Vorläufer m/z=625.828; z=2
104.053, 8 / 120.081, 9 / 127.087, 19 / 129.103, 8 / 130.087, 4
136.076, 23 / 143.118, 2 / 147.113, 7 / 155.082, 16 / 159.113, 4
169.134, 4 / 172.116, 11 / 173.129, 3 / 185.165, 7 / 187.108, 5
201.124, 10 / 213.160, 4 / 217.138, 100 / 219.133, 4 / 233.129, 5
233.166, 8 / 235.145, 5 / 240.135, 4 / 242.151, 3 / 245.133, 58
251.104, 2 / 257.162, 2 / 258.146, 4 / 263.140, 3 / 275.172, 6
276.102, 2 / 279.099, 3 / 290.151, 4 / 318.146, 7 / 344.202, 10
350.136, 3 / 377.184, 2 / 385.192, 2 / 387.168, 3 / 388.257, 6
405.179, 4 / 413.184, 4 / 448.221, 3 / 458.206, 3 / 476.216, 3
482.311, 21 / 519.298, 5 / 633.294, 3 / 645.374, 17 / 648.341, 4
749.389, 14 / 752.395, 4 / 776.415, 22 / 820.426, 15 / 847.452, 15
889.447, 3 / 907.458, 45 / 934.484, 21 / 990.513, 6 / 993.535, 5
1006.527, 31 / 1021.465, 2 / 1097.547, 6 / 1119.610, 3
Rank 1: no reliable match
Observed mass: 1249.641 Da

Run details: Sample conditions: organism: mouse cecal microbiota; treatment: 100% U-13C glucose labelling; medium: deoxygenated M9 medium with 0.3 g/L sodium thioglycolate; setting: anaerobic incubation. Proteins were cut into peptides with trypsin. The spectra come from Orbitrap Fusion Lumos, and fragmentation was by HCD.